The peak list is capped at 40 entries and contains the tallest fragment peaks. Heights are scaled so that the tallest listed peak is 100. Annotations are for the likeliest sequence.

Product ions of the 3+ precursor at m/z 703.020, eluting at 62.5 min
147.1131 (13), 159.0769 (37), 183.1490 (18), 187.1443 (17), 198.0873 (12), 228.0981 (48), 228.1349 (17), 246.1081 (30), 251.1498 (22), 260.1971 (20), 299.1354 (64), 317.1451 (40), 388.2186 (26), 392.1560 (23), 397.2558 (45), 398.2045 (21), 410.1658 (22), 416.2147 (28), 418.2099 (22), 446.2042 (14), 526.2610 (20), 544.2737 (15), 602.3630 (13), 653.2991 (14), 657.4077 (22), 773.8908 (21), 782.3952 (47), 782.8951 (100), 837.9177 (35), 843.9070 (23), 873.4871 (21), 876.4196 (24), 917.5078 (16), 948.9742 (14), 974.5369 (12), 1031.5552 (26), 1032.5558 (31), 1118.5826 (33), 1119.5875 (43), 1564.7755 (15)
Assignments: 147.11 [y1], 260.20 [y2], 397.26 [y3], 657.41 [y5], 873.49 [y7], 974.54 [y8], 1031.56 [y9], 1118.58 [y10], 782.40 [y15 2+], 159.08 [b2], 246.11 [b3], 317.15 [b4], 416.21 [b5], 544.27 [b6], 837.92 [y16-NH3 2+], 228.10 [b3-H2O], 299.14 [b4-H2O], 398.20 [b5-H2O], 526.26 [b6-H2O], 388.22 [a5], 228.13 [VQ internal], 251.15 [IH internal], 446.20 [PGSGF internal], 1032.56 [y9 isotope], 1119.59 [y10 isotope]
ID: TGSAVQPGSGFSGTTDFIHLK (confidence 0.99)
Mods: none
Elemental formula: C93H143N25O31
Matched intensity: 67%
Backbone bonds with an ion: 13 of 20
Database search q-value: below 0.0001
Protein match: Probable JmjC domain-containing histone demethylation protein 2C (Jmjd1c, Q69ZK6)
Precursor neutral mass: 2106.038 Da
Order not fixed by the main ion series: T1-G2, P7-F11, T15-D16, F17-I18

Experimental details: Derived from Mus musculus. Conditions of this sample: material: nuclear extract; extract: GFP-trap immunoprecipitate. Cleaved with trypsin. Acquisition details: instrument Q Exactive HF-X, fragmentation HCD.